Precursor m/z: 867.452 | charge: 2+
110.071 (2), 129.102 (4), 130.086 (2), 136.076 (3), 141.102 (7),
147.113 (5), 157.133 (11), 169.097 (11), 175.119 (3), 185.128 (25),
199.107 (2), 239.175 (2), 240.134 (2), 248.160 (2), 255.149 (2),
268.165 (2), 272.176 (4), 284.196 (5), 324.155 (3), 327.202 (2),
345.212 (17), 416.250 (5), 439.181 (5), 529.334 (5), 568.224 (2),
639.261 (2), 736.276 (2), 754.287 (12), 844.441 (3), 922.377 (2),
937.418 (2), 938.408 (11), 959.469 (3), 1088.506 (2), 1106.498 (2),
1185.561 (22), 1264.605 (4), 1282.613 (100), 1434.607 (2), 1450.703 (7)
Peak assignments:
- 1282.613: y12
- 185.128: b2
- 1185.561: y11
- 345.212: y3
- 169.097: internal PA
- 157.133: a2
- 141.102: internal PA-CO
- 1450.703: y14
- 529.334: y5
- 147.113: y1
- 416.250: y4
- 284.196: b3
- 439.181: internal PPED
- 1264.605: y12-H2O
- 129.102: y1-H2O
- 844.441: y8
- 959.469: y9
- 324.155: internal PPE
- 639.261: internal PPEDEA
- 1088.506: y10
- 199.107: internal PT
- 568.224: internal PPEDE
- 130.086: y1-NH3
- 248.160: y2
- 268.165: internal VPA
- 327.202: y3-H2O
Best candidate: ALVPAPPEDEADIAPTK (high)
Elemental formula: C77H124N18O27; Monoisotopic mass: 1732.8883 Da; Share of listed intensity explained: 83%; Bond coverage: 12 of 16; Observed mass: 1732.889 Da; Residues whose order the peaks leave open: A1-L2, P4-A5, E10-D12

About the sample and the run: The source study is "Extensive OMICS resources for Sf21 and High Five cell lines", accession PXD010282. The study's record names Spodoptera frugiperda and Trichoplusia ni. Sample details: strain: Sf21; material: cells; extract: tryptic peptides, high pH reversed-phase prefractionated; method: MaxQuant Andromeda peak list, HCD FTMS. Proteins were digested with trypsin. Fragments with a clear isotope pattern were recalculated as singly charged ions.